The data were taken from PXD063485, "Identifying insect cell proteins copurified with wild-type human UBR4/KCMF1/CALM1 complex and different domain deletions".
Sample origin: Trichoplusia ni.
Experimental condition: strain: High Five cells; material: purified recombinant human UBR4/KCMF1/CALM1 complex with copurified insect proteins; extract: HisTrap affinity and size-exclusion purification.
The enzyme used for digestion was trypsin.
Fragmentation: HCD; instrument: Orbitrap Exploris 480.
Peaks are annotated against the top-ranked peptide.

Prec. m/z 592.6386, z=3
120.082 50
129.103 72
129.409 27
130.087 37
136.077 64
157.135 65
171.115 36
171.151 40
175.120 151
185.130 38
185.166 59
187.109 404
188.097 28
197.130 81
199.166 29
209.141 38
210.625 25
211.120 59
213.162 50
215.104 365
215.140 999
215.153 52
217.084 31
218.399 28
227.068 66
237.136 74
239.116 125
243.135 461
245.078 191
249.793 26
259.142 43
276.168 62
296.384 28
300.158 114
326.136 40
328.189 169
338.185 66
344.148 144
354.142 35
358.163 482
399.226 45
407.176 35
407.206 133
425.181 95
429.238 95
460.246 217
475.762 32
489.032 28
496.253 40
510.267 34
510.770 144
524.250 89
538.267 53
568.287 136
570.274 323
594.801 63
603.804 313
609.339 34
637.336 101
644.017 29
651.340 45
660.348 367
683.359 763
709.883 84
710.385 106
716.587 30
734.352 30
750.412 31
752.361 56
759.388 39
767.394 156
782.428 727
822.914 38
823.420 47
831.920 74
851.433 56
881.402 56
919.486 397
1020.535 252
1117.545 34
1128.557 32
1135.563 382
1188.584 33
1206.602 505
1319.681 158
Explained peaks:
  175.120 y1
  276.168 y2
  407.206 y3
  570.274 y4
  683.359 y5
  782.428 y6
  919.486 y7
  460.246 y7^2
  1020.535 y8
  510.770 y8^2
  1135.563 y9
  568.287 y9^2
  1206.602 y10
  603.804 y10^2
  1319.681 y11
  660.348 y11^2
  709.883 y12^2
  767.394 y13^2
  831.920 y14^2
  243.135 b2
  358.163 b3
  259.142 y2-NH3
  1117.545 y9-H2O
  1188.584 y10-H2O
  594.801 y10-H2O^2
  651.340 y11-H2O^2
  822.914 y14-H2O^2
  215.140 a2
  157.135 int LA-CO
  185.130 int LA
  185.166 int VL-CO
  187.109 int DV-CO
  209.141 int HV-CO
  211.120 int TH-CO
  213.162 int VL
  215.104 int DV
  217.084 int DT
  227.068 int ED-H2O
  237.136 int HV
  239.116 int TH
  245.078 int ED
  300.158 int LAD
  326.136 int EDV-H2O
  328.189 int DVL
  338.185 int THV
  344.148 int EDV
  354.142 int DTH
  399.226 int DVLA
  425.181 int ADTH
  136.077 immonium Y
  710.385 y12^2 isotope
  823.420 y14-H2O^2 isotope
Assignment: LEDVLADTHVLYMTR (99%)
Modifications: none
Formula: C78H126N20O25S
Theoretical neutral mass: 1774.8924 Da
Precursor error: +0.9 ppm
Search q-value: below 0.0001
From protein: Beta-galactosidase (LOC113504558, A0A7E5WQU6)
Protein positions: 2819-2833
Taxon: Trichoplusia ni
Observed mass: 1774.894 Da
Residues the ladder does not order: none